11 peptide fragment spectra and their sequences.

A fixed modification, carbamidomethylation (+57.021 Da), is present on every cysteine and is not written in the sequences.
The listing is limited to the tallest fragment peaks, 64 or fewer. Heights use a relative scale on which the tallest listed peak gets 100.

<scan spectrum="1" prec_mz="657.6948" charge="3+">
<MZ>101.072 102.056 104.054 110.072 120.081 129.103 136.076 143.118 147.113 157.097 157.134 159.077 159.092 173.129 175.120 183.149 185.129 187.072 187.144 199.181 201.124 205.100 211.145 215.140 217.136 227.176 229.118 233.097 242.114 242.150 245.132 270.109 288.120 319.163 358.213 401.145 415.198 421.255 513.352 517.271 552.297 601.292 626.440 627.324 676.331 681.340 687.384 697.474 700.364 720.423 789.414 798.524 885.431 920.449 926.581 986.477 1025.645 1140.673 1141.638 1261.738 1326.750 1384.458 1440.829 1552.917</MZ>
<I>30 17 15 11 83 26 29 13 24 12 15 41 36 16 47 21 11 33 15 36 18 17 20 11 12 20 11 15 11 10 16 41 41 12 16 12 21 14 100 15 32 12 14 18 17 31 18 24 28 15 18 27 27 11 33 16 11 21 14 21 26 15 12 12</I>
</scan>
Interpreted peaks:
imm. Q 101.072
imm. M 104.054
y1-H2O 129.103
y1 147.113
a2 159.077
imm. W 159.092
b2 187.072
b3-H2O 270.109
b3 288.120
int MII 358.213
b4-H2O 401.145
int IWD 415.198
y4 513.352
y5 626.440
b6-H2O 627.324
y6 697.474
y12²⁺ 720.423
y7 798.524
y8 926.581
y9 1025.645
y10 1140.673
y11 1326.750
y13 1552.917
Best candidate: DATMIIWDVQTAIPIRK
Confidence in the match: secure
Measured neutral mass: 1970.063 Da
Residues the ladder does not order: D1-A2, P14-R16

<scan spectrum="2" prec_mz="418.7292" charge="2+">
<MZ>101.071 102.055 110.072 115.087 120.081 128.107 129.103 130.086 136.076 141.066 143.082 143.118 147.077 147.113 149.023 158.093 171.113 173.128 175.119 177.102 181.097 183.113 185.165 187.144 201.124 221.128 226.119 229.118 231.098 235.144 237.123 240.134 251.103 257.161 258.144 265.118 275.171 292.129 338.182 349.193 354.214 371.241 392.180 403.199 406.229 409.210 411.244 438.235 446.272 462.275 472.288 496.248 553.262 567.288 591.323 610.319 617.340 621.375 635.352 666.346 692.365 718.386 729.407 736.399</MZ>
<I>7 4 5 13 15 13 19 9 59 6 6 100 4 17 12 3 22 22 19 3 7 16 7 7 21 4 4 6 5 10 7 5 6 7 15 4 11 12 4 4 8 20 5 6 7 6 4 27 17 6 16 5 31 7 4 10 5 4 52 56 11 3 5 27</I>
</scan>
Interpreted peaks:
imm. Q 101.071
y1-H2O 129.103
y1-NH3 130.086
imm. Y 136.076
a2 143.118
y1 147.113
b2 171.113
int ID-CO 201.124
int ID 229.118
y2-H2O 257.161
y2-NH3 258.144
y2 275.171
int YQ 292.129
int IDY 392.180
y3 438.235
y4 553.262
y5 666.346
Best candidate: AVIDYQK
Confidence in the match: secure
Measured neutral mass: 835.444 Da
Residues the ladder does not order: A1-V2

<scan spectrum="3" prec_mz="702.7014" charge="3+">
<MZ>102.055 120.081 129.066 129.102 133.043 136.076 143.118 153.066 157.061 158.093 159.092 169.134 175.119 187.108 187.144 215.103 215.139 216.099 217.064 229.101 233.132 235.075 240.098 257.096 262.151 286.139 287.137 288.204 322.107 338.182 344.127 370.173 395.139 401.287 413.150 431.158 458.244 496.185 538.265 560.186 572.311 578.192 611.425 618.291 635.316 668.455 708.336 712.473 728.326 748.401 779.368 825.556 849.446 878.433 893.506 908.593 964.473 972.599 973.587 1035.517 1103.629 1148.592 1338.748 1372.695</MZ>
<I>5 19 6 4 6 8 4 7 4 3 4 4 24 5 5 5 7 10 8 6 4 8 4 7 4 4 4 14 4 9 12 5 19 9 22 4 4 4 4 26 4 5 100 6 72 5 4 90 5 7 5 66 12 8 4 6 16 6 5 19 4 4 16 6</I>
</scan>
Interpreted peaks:
imm. E 102.055
imm. C(cam) 133.043
imm. Y 136.076
y1-NH3 158.093
y1 175.119
b2 216.099
b3 287.137
y2 338.182
b4-H2O 370.173
int IALC 458.244
y4 538.265
b6 572.311
y5-NH3 618.291
y5 635.316
y6 748.401
y7 849.446
y8 964.473
y9 1035.517
y10 1148.592
Best candidate: TNATIALCLIADTIPAEYR
Confidence in the match: secure
Measured neutral mass: 2105.082 Da
Residues the ladder does not order: T1-N2, T4-A6, L7-L9, A16-E17

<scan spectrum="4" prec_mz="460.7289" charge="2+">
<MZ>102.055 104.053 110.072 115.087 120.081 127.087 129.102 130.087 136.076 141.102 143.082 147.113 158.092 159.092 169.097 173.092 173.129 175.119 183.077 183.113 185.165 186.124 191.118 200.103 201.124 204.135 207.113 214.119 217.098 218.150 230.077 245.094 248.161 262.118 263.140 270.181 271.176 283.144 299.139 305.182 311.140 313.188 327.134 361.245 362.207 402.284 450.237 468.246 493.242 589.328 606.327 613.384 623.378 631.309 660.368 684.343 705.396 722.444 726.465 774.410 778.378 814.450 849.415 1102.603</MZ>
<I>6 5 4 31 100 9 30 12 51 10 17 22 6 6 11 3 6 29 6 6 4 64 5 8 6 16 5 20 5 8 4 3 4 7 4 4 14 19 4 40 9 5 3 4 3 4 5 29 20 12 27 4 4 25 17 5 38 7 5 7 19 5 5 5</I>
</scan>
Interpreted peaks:
a2 115.087
imm. F 120.081
y1-H2O 129.102
y1-NH3 130.087
imm. Y 136.076
b2 143.082
y1 147.113
y2-H2O 186.124
y2 204.135
int FY-CO 283.144
int YY-CO 299.139
y3 305.182
int FY 311.140
int YY 327.134
y4-H2O 450.237
y4 468.246
y5 631.309
y6 778.378
y7 849.415
Best candidate: AAFYYTGK
Confidence in the match: secure
Measured neutral mass: 919.443 Da
Residues the ladder does not order: none

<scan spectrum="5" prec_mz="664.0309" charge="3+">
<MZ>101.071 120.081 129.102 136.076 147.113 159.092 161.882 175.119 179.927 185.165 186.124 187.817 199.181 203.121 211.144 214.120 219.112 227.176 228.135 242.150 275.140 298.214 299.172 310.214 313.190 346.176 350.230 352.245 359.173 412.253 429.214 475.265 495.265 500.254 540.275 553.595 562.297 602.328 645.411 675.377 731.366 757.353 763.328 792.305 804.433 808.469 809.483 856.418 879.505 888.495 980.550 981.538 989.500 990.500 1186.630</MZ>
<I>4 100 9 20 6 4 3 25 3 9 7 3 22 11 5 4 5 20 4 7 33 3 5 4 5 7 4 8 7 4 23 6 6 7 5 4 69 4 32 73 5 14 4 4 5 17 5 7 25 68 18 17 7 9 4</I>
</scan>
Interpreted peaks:
imm. F 120.081
y1 175.119
int VN-CO 186.124
a2 199.181
int VN 214.120
int FA 219.112
b2 227.176
int IN 228.135
int NAI 299.172
y4 475.265
y5 562.297
y6 675.377
b7 804.433
y8 888.495
b9 989.500
Best candidate: LLMEFAVNAINVLSSNVR
Confidence in the match: probable
Measured neutral mass: 1989.071 Da
Residues the ladder does not order: M3-V7, N8-A9, N11-V12, S15-V17

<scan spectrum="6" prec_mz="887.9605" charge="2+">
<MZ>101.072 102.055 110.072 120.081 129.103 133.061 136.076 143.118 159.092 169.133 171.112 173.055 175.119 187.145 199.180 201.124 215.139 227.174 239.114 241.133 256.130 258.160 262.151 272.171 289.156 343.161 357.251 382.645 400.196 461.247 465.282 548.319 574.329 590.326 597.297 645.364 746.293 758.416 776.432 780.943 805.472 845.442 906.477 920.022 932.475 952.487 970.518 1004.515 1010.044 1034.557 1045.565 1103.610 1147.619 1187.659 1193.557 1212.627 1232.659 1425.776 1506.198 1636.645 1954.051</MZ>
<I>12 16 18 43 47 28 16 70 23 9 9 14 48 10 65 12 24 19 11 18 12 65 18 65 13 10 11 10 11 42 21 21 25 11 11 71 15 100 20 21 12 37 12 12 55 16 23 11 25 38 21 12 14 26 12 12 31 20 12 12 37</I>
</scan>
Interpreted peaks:
imm. E 102.055
imm. W 159.092
y1 175.119
a2 258.160
y3 289.156
int GGVE 343.161
b4 400.196
y5 461.247
y6 574.329
y7 645.364
y11 1147.619
Best candidate: WVGGVELEM(ox)IAIATGGR
Confidence in the match: probable
Measured neutral mass: 1773.906 Da
Residues the ladder does not order: W1-G4, V5-E6, L7-I10, A13-T14

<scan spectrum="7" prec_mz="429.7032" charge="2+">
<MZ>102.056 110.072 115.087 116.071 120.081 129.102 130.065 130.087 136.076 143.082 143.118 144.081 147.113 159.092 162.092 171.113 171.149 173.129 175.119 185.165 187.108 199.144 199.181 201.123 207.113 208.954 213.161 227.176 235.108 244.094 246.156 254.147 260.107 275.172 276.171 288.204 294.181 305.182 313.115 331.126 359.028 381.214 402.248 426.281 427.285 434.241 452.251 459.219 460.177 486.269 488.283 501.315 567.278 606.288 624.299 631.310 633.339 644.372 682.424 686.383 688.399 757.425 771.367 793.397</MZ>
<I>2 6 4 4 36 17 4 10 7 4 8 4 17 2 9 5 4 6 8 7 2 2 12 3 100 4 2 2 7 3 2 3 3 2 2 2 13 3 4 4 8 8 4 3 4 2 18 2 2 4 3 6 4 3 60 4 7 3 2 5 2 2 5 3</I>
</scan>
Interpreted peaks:
imm. F 120.081
y1-H2O 129.102
y1-NH3 130.087
y1 147.113
a2 207.113
b2 235.108
int GDA 244.094
y2-H2O 276.171
y2 294.181
int GDAS 331.126
y3 381.214
y4-H2O 434.241
y4 452.251
y5 567.278
y6-H2O 606.288
y6 624.299
y7 771.367
Best candidate: SFGDASFK
Confidence in the match: secure
Measured neutral mass: 857.392 Da
Residues the ladder does not order: none

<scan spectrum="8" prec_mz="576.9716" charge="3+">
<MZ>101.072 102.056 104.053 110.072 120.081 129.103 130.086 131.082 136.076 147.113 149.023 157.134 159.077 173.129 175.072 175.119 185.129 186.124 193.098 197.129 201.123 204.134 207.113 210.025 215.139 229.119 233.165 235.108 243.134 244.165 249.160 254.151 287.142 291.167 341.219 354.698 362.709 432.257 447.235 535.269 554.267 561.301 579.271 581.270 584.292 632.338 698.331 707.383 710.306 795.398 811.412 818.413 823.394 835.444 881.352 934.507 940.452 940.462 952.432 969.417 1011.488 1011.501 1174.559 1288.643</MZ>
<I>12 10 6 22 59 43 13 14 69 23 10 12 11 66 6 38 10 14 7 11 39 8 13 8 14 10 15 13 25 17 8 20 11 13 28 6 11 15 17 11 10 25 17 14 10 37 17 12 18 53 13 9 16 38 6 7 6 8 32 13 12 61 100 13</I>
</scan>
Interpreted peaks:
imm. Q 101.072
imm. E 102.056
imm. H 110.072
imm. Y 136.076
y1 175.119
y4 432.257
y5 561.301
y6 632.338
b7 707.383
y7 795.398
b8-NH3 818.413
b8 835.444
b9 934.507
Best candidate: KLHDAAAQVYAESAVR
Confidence in the match: probable
Measured neutral mass: 1727.893 Da
Residues the ladder does not order: K1-A7, S13-V15

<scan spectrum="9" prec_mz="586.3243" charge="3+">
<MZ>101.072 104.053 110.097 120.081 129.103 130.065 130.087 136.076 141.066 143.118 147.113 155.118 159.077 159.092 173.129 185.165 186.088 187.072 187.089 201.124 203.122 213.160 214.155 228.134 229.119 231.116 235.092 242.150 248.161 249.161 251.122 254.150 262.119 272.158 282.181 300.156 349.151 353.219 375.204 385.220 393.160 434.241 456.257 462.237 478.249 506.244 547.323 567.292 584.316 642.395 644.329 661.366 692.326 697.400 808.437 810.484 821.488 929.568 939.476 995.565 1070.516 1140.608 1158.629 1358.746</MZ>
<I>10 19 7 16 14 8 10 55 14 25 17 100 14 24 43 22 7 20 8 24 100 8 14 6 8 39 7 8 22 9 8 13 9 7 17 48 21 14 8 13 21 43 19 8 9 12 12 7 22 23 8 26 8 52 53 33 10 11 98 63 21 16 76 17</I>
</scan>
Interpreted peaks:
imm. Q 101.072
y1-H2O 129.103
y1-NH3 130.087
imm. Y 136.076
y1 147.113
a2 159.077
b2 187.072
y2 248.161
a3 272.158
b3 300.156
int YGQ 349.151
y3 385.220
y4 456.257
int IYGQ 462.237
y5-NH3 567.292
y5 584.316
y6 697.400
y7 810.484
y9 995.565
y10-H2O 1140.608
y10 1158.629
y12 1358.746
Best candidate: ADLVSIYGQILQAHTK
Confidence in the match: secure
Measured neutral mass: 1755.951 Da
Residues the ladder does not order: A1-D2, S5-I6, G8-Q9

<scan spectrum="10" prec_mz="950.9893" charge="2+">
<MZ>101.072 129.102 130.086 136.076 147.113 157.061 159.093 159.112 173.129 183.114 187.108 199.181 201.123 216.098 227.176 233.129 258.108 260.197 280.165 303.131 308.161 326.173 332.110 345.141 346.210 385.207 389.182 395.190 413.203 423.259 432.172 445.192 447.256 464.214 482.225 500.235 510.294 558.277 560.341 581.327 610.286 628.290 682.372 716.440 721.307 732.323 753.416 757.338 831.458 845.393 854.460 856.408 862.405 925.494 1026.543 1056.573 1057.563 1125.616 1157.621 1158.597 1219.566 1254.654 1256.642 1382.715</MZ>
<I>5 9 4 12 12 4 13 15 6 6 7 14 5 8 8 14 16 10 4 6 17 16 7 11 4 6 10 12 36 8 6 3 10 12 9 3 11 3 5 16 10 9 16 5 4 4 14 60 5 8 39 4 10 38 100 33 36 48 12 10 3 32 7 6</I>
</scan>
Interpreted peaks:
y1-H2O 129.102
y1-NH3 130.086
y1 147.113
imm. W 159.093
y2-NH3 187.108
a2 199.181
b2 227.176
y4 346.210
y5 447.256
b5 558.277
y6 560.341
y8 716.440
b7 845.393
y11 1056.573
y12 1157.621
Best candidate: LLSDEWTPENGVLTAAGK
Confidence in the match: secure
Measured neutral mass: 1899.964 Da
Residues the ladder does not order: S3-E5, P8-N10, G11-V12, A15-G17

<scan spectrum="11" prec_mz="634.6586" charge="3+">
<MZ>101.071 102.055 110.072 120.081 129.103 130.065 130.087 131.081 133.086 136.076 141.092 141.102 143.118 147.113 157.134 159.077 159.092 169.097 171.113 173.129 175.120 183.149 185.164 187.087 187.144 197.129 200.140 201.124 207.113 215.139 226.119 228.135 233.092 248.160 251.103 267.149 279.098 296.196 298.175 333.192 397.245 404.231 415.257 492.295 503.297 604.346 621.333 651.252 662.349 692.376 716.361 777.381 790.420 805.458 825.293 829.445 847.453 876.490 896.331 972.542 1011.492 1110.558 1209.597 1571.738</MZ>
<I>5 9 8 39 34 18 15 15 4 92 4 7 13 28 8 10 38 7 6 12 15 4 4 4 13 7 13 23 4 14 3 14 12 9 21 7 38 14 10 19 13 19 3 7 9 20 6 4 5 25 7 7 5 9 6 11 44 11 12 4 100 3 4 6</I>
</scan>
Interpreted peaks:
imm. H 110.072
y1-H2O 129.103
y1-NH3 130.087
imm. Y 136.076
y1 147.113
imm. W 159.092
y2 248.160
a2 251.103
b2 279.098
int VVP 296.196
int TVVP 397.245
int VTLT 415.257
int PHDWD 651.252
y5 662.349
y6 777.381
y8 1011.492
y9 1110.558
Best candidate: YDVTLTVVPHDWDITK
Confidence in the match: probable
Measured neutral mass: 1900.954 Da
Residues the ladder does not order: Y1-D2, V3-V7, P9-H10, W12-I14

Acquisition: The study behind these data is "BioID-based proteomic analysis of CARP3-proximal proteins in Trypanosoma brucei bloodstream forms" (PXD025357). Sample species: Trypanosoma brucei. The proteins underwent trypsin digestion. The experiment used Q Exactive as its mass spectrometer. The peak lists were processed by MaxQuant, which moves fragments of known charge to their 1+ m/z.